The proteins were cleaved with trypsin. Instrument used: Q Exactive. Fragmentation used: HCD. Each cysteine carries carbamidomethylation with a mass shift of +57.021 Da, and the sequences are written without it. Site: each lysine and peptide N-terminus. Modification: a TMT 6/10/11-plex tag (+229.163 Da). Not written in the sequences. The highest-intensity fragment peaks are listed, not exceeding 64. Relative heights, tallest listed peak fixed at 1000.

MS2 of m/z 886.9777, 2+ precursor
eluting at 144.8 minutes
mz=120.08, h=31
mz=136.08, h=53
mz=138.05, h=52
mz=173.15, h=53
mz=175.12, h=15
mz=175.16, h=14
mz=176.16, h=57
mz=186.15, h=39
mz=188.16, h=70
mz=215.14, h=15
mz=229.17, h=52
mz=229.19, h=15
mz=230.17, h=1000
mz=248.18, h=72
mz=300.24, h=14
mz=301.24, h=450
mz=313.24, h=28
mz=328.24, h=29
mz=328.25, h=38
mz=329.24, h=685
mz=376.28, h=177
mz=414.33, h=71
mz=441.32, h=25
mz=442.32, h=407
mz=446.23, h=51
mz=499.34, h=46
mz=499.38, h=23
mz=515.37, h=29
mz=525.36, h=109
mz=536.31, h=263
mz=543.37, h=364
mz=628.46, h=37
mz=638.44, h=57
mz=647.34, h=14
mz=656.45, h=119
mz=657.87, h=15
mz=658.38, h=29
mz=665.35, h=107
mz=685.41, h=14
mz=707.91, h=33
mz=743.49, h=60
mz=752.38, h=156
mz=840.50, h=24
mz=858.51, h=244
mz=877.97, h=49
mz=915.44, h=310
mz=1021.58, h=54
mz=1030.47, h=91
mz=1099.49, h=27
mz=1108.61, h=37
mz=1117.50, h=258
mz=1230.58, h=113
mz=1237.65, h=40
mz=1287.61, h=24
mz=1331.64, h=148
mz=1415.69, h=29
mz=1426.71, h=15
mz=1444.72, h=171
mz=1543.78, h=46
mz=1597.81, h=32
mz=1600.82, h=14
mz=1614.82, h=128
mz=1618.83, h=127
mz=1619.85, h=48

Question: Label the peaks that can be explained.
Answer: y1 +K 376.28, y2 +C 536.31, y3 +E 665.35, y4 +S 752.38, y5 +Y 915.44, y6 +D 1030.47, y7 +S 1117.50, y8 +I 1230.58, y9 +T 1331.64, y10 +I 1444.72, b1 +V 329.24, b2 +I 442.32, b3 +T 543.37, b4 +I 656.45, b5 +S 743.49, b6 +D 858.51, b7 +Y 1021.58, b8 +S 1108.61, b9 +E 1237.65, y3-H2O 647.34, y7-H2O 1099.49, y10-H2O 1426.71, b3-H2O 525.36, b4-H2O 638.44, b6-H2O 840.50, a1 301.24, a2 414.33, a3 515.37, a4 628.46, parent-H2O++ 877.97, internal-IT 215.14, immonium Y 136.08, intact tag 230.17

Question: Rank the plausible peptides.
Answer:
1) VITISDYSECK (confidence 0.99)

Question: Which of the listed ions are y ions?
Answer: y1, y2, y3, y4, y5, y6, y7, y8, y9 and y10.

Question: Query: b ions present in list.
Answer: b1, b2, b3, b4, b5, b6, b7, b8 and b9.

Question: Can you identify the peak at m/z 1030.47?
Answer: mz=1030.47; ion=y6; description=the last 6 residues (DYSECK), charge 1+